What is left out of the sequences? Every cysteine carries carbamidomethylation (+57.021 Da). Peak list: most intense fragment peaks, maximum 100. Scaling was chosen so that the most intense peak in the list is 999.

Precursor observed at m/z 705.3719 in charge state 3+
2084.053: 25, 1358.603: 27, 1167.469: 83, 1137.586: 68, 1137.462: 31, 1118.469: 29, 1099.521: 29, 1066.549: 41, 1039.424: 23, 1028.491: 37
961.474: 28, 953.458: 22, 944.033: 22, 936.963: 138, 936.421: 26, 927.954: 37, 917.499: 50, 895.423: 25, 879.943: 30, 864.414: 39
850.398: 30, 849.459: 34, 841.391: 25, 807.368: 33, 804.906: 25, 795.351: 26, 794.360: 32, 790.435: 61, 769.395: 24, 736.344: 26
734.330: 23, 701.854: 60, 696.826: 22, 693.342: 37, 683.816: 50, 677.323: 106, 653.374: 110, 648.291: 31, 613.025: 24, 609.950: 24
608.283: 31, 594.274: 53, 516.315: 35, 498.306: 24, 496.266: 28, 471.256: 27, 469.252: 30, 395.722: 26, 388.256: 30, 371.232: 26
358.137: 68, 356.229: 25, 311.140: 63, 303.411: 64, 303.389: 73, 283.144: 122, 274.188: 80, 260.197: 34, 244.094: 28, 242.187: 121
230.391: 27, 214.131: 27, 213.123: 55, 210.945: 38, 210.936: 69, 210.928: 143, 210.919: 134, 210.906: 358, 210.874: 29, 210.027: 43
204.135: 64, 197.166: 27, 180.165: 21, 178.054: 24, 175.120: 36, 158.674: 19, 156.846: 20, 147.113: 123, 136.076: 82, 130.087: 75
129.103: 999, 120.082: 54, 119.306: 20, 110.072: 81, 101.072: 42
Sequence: LKNDQIHQAEFHHQQIK
Estimated probability: 99%
Modifications: none
Calculated mass: 2113.0817 Da
Mass error: +5.7 ppm
Backbone bonds with an ion: 14 of 16
Order not fixed by the main ion series: L1-K2, Q5-I6
Annotation: y1 147.113; y2 260.197; y3 388.256; y4 516.315; y5 653.374; y6 790.435; y6²⁺ 395.722; y7²⁺ 469.252; y8 1066.549; y9 1137.586; y11²⁺ 701.854; y14²⁺ 879.943; y15²⁺ 936.963; b2 242.187; b3 356.229; b4 471.256; b7 849.459; b15²⁺ 927.954; y1-H2O 129.103; y1-NH3 130.087; y3-NH3 371.232; y4-H2O 498.306; y11-NH3²⁺ 693.342; internal-NDQ 358.137; Q immonium 101.072; H immonium 110.072; F immonium 120.082

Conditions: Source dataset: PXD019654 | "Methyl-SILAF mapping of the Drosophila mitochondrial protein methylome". This one is from Drosophila melanogaster. Enzymatic digestion was performed using trypsin. These are HCD spectra.